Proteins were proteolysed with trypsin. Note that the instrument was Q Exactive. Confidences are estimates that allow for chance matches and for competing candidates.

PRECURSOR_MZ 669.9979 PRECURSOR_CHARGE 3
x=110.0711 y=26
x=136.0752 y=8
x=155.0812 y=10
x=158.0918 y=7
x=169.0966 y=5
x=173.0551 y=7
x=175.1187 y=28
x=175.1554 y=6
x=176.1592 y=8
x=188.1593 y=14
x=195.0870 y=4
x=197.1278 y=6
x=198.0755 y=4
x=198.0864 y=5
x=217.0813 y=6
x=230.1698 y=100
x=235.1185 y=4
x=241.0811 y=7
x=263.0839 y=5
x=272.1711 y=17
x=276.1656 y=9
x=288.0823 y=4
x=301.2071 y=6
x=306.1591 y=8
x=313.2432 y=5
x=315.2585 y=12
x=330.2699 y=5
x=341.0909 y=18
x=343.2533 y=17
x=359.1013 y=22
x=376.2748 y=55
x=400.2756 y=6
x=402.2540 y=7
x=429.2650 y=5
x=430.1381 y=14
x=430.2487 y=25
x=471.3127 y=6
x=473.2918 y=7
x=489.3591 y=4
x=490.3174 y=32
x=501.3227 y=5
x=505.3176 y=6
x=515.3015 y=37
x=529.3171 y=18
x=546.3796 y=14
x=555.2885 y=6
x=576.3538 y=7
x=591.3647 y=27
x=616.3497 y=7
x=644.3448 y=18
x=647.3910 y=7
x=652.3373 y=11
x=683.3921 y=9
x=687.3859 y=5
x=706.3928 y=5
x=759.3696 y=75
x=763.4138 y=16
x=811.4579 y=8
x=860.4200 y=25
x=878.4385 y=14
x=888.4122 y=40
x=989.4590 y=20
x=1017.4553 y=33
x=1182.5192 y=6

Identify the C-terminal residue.
Lysine (K).

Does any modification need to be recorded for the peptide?
Yes, modified as follows: a TMT 6/10/11-plex tag on the N-terminus and a TMT 6/10/11-plex tag on K14.

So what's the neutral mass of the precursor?
Subtract 1.00728 from the m/z and multiply the result by 3: 2006.972 Da.

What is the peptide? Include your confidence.
(tmt)-LGDEDEEIDGDTNK(tmt)
Match probability: 0.99

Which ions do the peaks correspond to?
- 230.1698: tag ion
- 759.3696: b(5)
- 376.2748: y(1)
- 888.4122: b(6)
- 515.3015: b(3)
- 1017.4553: b(7)
- 490.3174: y(2)
- 591.3647: y(3)
- 860.4200: a(6)
- 989.4590: a(7)
- 644.3448: b(4)
- 343.2533: b(1)
- 763.4138: y(5)
- 878.4385: y(6)
- 315.2585: a(1)
- 173.0551: int GD
- 616.3497: a(4)
- 473.2918: y(2)-NH3
- 400.2756: b(2)
- 217.0813: int DT
- 706.3928: y(4)
- 288.0823: int DGD

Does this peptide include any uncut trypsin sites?
Missed sites: 0.

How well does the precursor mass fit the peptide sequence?
Taking 669.9968 as the calculated m/z, the error equals +1.6 ppm.